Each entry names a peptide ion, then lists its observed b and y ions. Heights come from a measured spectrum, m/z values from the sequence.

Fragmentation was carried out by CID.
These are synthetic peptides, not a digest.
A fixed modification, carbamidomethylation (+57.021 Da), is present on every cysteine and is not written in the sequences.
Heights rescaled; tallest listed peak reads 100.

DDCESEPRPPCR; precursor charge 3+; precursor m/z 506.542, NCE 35
168.0784 1 y(2)++
175.1190 7 y(1)
216.6048 1 y(3)++
231.0612 11 b(2)
265.1312 1 y(4)++
335.1496 1 y(2)
343.1818 3 y(5)++
391.0918 10 b(3)
391.7081 63 y(6)++
432.2024 3 y(3)
456.2294 23 y(7)++
495.1851 25 b(8)++
499.7455 31 y(8)++
520.1344 6 b(4)
529.2551 7 y(4)
543.7115 4 b(9)++
564.2667 43 y(9)++
592.2379 2 b(10)++
607.1664 3 b(5)
644.2820 100 y(10)++
672.2532 3 b(11)++
685.3563 1 y(5)
701.7955 3 y(11)++
736.2090 5 b(6)
782.4090 1 y(6)
833.2618 1 b(7)
911.4516 1 y(7)
989.3629 1 b(8)
1127.5262 1 y(9)

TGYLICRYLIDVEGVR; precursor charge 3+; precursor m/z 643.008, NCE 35
274.1874 5 y(2)
280.1635 1 y(5)++
322.1397 14 b(3)
331.2088 21 y(3)
394.2191 10 y(7)++
432.7234 1 b(7)++
435.2238 14 b(4)
450.7611 1 y(8)++
460.2514 35 y(4)
514.2551 30 b(8)++
532.2928 1 y(9)++
548.3079 26 b(5)
559.3198 34 y(5)
570.7972 100 b(9)++
610.3433 15 y(10)++
627.3392 95 b(10)++
674.3468 94 y(6)
684.8527 50 b(11)++
690.3586 70 y(11)++
708.3385 5 b(6)
734.3868 38 b(12)++
746.9007 75 y(12)++
787.4308 81 y(7)
798.9081 31 b(13)++
803.4427 65 y(13)++
827.4189 10 b(14)++
876.9531 9 b(15)++
884.9744 29 y(14)++
900.5149 15 y(8)
913.4851 7 y(15)++
1027.5029 10 b(8)
1063.5782 1 y(9)
1140.5870 12 b(9)
1253.6711 4 b(10)
1368.6980 1 b(11)

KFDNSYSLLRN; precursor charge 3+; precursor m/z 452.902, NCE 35
133.0608 5 y(1)
196.1024 1 b(3)++
253.1239 4 b(4)++
258.1686 15 y(4)++
276.1707 2 b(2)
289.1619 18 y(2)
301.6847 23 y(5)++
378.1716 24 b(6)++
383.2163 9 y(6)++
391.1976 40 b(3)
402.2459 69 y(3)
421.6876 32 b(7)++
478.2296 26 b(8)++
483.7538 5 y(8)++
505.2405 4 b(4)
515.3300 27 y(4)
534.7717 15 b(9)++
541.2673 4 y(9)++
592.2725 24 b(5)
602.3621 59 y(5)
612.8222 100 b(10)++
614.8015 10 y(10)++
755.3359 13 b(6)
765.4254 1 y(6)
842.3679 7 b(7)
852.4574 1 y(7)
955.4520 3 b(8)